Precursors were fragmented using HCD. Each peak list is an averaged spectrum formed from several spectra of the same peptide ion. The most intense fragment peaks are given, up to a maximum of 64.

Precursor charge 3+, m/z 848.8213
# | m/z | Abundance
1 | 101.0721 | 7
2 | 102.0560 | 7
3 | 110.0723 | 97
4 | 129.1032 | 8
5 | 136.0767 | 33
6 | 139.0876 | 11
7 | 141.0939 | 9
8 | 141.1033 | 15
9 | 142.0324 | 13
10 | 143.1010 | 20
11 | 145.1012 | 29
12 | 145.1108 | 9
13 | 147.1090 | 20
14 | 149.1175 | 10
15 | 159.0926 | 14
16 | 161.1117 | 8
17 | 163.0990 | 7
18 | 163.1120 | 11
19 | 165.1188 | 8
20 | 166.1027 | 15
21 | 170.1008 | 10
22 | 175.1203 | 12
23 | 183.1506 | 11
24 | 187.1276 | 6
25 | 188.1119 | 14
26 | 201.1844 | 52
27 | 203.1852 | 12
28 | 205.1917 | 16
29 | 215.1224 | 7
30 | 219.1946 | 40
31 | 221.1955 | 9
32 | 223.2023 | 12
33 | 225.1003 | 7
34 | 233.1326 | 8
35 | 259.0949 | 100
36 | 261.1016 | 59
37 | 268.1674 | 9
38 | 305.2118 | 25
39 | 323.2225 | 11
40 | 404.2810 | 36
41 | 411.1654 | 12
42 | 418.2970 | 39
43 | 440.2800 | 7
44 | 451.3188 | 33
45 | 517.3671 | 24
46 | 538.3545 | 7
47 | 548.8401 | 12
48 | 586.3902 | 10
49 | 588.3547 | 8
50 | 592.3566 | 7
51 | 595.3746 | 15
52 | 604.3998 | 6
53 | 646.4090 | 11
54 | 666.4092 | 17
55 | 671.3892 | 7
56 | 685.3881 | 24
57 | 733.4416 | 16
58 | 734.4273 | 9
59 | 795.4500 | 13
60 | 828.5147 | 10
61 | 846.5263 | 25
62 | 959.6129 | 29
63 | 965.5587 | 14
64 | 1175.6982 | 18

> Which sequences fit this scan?
(itraq8)-VIESLIHSGEPLGLEAGSK(itraq8)
Confidence: 0.99

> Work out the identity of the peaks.
Imm-E = 102.0560 | Imm-H = 110.0723 | internal-PLG = 268.1674 | tag ion = 305.2118 | b1+ = 404.2810 | internal-HSGE = 411.1654 | y1+ = 451.3188 | b2+ = 517.3671 | y2+ = 538.3545 | b7++ = 548.8401 | y9++ = 588.3547 | b8++ = 592.3566 | y3+ = 595.3746 | b3+ = 646.4090 | y4+ = 666.4092 | b10++ = 685.3881 | b4+ = 733.4416 | y5+ = 795.4500 | b5-H2O+ = 828.5147 | b5+ = 846.5263 | b6+ = 959.6129 | y7+ = 965.5587 | y9+ = 1175.6982

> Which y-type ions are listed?
y1, y2, y3, y4, y5, y7 and y9.

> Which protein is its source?
Biosynthetic arginine decarboxylase (speA, P21170), residues 134 to 152.